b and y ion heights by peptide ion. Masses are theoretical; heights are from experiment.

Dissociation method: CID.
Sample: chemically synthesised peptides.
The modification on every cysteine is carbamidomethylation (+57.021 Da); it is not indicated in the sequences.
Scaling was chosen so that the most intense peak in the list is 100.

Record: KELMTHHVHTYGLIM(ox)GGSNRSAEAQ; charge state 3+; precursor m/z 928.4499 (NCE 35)
258.145 1 (b2)
302.162 1 (b5^2)
347.156 1 (y3)
371.229 2 (b3)
388.188 1 (y7^2)
418.193 3 (y4)
439.221 2 (b7^2)
460.215 1 (y9^2)
502.269 4 (b4)
505.225 3 (y5)
557.285 8 (b9^2)
562.243 3 (y11^2)
603.317 2 (b5)
607.809 10 (b10^2)
618.786 4 (y12^2)
661.326 6 (y6)
675.328 8 (y13^2)
689.340 14 (b11^2)
717.851 22 (b12^2)
740.376 14 (b6)
774.393 63 (b13^2)
775.369 21 (y7)
785.370 3 (y15^2)
830.935 100 (b14^2)
835.894 12 (y16^2)
862.401 15 (y8)
877.435 15 (b7)
904.423 75 (y17^2)
904.453 75 (b15^2)
919.423 50 (y9)
953.957 13 (y18^2)
961.474 9 (b17^2)
976.444 82 (y10)
976.503 82 (b8)
1004.990 6 (b18^2)
1022.487 13 (y19^2)
1062.012 8 (b19^2)
1091.016 19 (y20^2)
1113.562 15 (b9)
1123.480 55 (y11)
1140.062 16 (b20^2)
1141.540 20 (y21^2)
1183.578 2 (b21^2)
1207.060 12 (y22^2)
1214.610 5 (b10)
1219.097 33 (b22^2)
1236.564 22 (y12)
1283.618 56 (b23^2)
1319.137 82 (b24^2)
1328.124 15 (y24^2)
1349.648 6 (y13)
1377.673 2 (b11)
1406.669 15 (y14)
1434.695 2 (b12)
1547.779 2 (b13)
1569.733 5 (y15)
1660.863 2 (b14)
1670.780 4 (y16)
1807.839 1 (y17)
1807.898 1 (b15)

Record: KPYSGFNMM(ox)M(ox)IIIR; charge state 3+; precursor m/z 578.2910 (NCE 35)
175.119 22 (y1)
195.113 2 (b3^2)
201.147 7 (y3^2)
226.155 13 (b2)
267.140 6 (b5^2)
288.203 49 (y2)
331.207 15 (y5^2)
340.674 8 (b6^2)
389.218 17 (b3)
397.695 11 (b7^2)
401.287 93 (y3)
404.725 46 (y6^2)
463.215 27 (b8^2)
470.245 73 (y7^2)
476.250 12 (b4)
514.371 89 (y4)
527.266 21 (y8^2)
533.272 29 (b5)
536.733 57 (b9^2)
610.251 36 (b10^2)
629.311 10 (y10^2)
661.407 100 (y5)
666.793 35 (b11^2)
680.340 27 (b6)
723.335 41 (b12^2)
754.359 27 (y12^2)
779.877 25 (b13^2)
794.383 61 (b7)
802.885 24 (y13^2)
808.442 51 (y6)
925.424 23 (b8)
939.482 11 (y7)
1053.525 1 (y8)
1072.459 4 (b9)
1200.594 1 (y9)
1219.495 1 (b10)
1445.663 1 (b12)

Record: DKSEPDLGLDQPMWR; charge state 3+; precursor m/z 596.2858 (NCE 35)
175.119 8 (y1)
181.103 1 (y2^2)
244.129 14 (b2)
279.132 1 (b5^2)
295.149 44 (y4^2)
331.161 4 (b3)
336.645 1 (b6^2)
359.179 11 (y5^2)
361.198 26 (y2)
393.187 9 (b7^2)
416.692 31 (y6^2)
421.698 12 (b8^2)
460.204 43 (b4)
473.234 20 (y7^2)
478.240 100 (b9^2)
492.239 17 (y3)
501.745 28 (y8^2)
535.754 35 (b10^2)
557.257 12 (b5)
558.287 20 (y9^2)
589.292 96 (y4)
599.783 1 (b11^2)
615.800 2 (y10^2)
648.309 9 (b12^2)
664.327 45 (y11^2)
672.284 19 (b6)
713.830 14 (b13^2)
717.350 39 (y5)
728.848 4 (y12^2)
772.364 11 (y13^2)
785.368 36 (b7)
806.869 77 (b14^2)
832.377 68 (y6)
836.412 3 (y14^2)
842.389 46 (b8)
945.461 7 (y7)
955.473 31 (b9)
1002.483 9 (y8)
1070.500 12 (b10)
1115.567 1 (y9)
1198.559 17 (b11)
1230.594 1 (y10)
1327.646 1 (y11)
1426.652 1 (b13)
1456.689 1 (y12)

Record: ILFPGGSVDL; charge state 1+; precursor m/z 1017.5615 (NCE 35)
346.197 1 (y3)
374.244 1 (b3)
433.229 1 (y4)
471.297 1 (b4)
490.251 1 (y5)
528.318 1 (b5)
547.272 1 (y6)
585.340 3 (b6)
644.325 100 (y7)
672.372 3 (b7)
771.440 15 (b8)
791.393 52 (y8)
886.467 13 (b9)
904.477 1 (y9)

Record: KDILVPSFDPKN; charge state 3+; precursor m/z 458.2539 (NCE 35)
131.081 1 (y2^2)
133.061 1 (y1)
179.608 1 (y3^2)
235.652 1 (b4^2)
237.121 1 (y4^2)
244.129 3 (b2)
261.156 1 (y2)
285.186 5 (b5^2)
310.656 3 (y5^2)
357.213 3 (b3)
358.208 47 (y3)
377.229 4 (b7^2)
452.232 1 (y8^2)
470.297 19 (b4)
473.235 7 (y4)
508.277 3 (b9^2)
508.774 3 (y9^2)
556.803 1 (b10^2)
565.316 1 (y10^2)
569.366 100 (b5)
620.304 8 (y5)
620.850 8 (b11^2)
666.419 1 (b6)
707.336 3 (y6)
753.451 2 (b7)
804.389 4 (y7)
900.519 1 (b8)
903.457 1 (y8)
1015.546 1 (b9)
1016.541 1 (y9)
1112.599 1 (b10)

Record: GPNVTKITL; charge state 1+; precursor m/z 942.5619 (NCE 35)
269.124 1 (b3)
346.234 1 (y3)
368.193 5 (b4)
469.241 11 (b5)
474.329 5 (y4)
575.376 6 (y5)
597.336 13 (b6)
674.445 3 (y6)
710.420 100 (b7)
788.488 2 (y7)
811.467 43 (b8)
885.540 1 (y8)

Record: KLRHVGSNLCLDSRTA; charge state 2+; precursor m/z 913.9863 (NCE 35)
347.204 7 (y3)
398.287 6 (b3)
434.236 60 (y4)
468.234 1 (y8^2)
503.301 2 (b9^2)
525.256 2 (y9^2)
535.346 2 (b4)
549.263 2 (y5)
583.317 2 (b10^2)
597.283 3 (y11^2)
634.415 3 (b5)
662.347 4 (y6)
691.436 3 (b6)
697.372 8 (b12^2)
715.346 3 (y13^2)
778.468 6 (b7)
793.397 9 (y14^2)
818.939 17 (b14^2)
822.377 8 (y7)
849.939 22 (y15^2)
869.462 81 (b15^2)
892.511 22 (b8)
935.461 5 (y8)
1005.595 3 (b9)
1049.504 3 (y9)
1136.536 3 (y10)
1165.626 2 (b10)
1193.558 7 (y11)
1278.710 5 (b11)
1292.626 5 (y12)
1393.737 100 (b12)
1429.685 11 (y13)
1480.769 7 (b13)
1585.786 1 (y14)
1698.870 1 (y15)

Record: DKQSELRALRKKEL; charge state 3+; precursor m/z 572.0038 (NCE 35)
195.123 1 (y3^2)
230.114 1 (b4^2)
244.129 4 (b2)
259.171 1 (y4^2)
261.145 1 (y2)
337.221 1 (y5^2)
351.177 1 (b6^2)
372.188 3 (b3)
389.239 2 (y3)
429.227 2 (b7^2)
429.282 2 (y7^2)
459.220 4 (b4)
507.333 8 (y8^2)
517.334 3 (y4)
521.288 1 (b9^2)
563.875 23 (y9^2)
588.262 4 (b5)
599.339 1 (b10^2)
628.396 3 (y10^2)
663.386 9 (b11^2)
671.912 30 (y11^2)
701.346 1 (b6)
727.434 38 (b12^2)
735.941 100 (y12^2)
786.520 1 (y6)
791.955 7 (b13^2)
857.448 1 (b7)
857.557 1 (y7)
928.485 1 (b8)
1013.658 1 (y8)
1041.569 1 (b9)
1126.742 1 (y9)
1197.670 1 (b10)
1342.817 1 (y11)

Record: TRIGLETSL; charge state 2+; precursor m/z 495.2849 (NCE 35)
214.634 2 (b4^2)
219.134 53 (y2)
258.156 39 (b2)
271.176 1 (b5^2)
320.182 35 (y3)
335.698 3 (b6^2)
371.240 13 (b3)
428.262 9 (b4)
429.738 93 (b8^2)
444.761 1 (y8^2)
449.224 32 (y4)
541.346 72 (b5)
562.308 4 (y5)
619.330 7 (y6)
670.388 93 (b6)
732.414 55 (y7)
771.436 100 (b7)
858.468 71 (b8)
888.515 1 (y8)